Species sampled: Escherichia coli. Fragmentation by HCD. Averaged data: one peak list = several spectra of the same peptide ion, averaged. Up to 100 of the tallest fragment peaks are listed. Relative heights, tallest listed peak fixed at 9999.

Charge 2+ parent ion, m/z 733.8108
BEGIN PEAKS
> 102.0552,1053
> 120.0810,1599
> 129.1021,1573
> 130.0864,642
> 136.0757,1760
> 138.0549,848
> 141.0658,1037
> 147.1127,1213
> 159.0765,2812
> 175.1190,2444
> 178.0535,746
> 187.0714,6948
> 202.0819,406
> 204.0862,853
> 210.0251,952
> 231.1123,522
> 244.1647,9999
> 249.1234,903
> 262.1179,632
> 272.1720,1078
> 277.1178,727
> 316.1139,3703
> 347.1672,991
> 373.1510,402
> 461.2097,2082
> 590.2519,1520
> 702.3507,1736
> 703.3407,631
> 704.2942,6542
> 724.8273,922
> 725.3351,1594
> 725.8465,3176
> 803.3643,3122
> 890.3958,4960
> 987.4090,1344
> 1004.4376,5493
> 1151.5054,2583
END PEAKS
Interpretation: GEEFNSVNENGDR, probability 99%
Modified residues: none; Molecular formula: C58H87N19O26; Calculated monoisotopic mass: 1465.6070 Da; Cleavages seen: 10 of 12; Order taken from the database: G1-E2, G11-D12
Identified fragments:
175.1190: y1
347.1672: y3
461.2097: y4
590.2519: y5
704.2942: y6
803.3643: y7
890.3958: y8
1004.4376: y9
1151.5054: y10
187.0714: b2
316.1139: b3
987.4090: y9-NH3
159.0765: a2
202.0819: int NS
249.1234: int EF-CO
262.1179: int FN
277.1178: int EF
102.0552: Imm-E
120.0810: Imm-F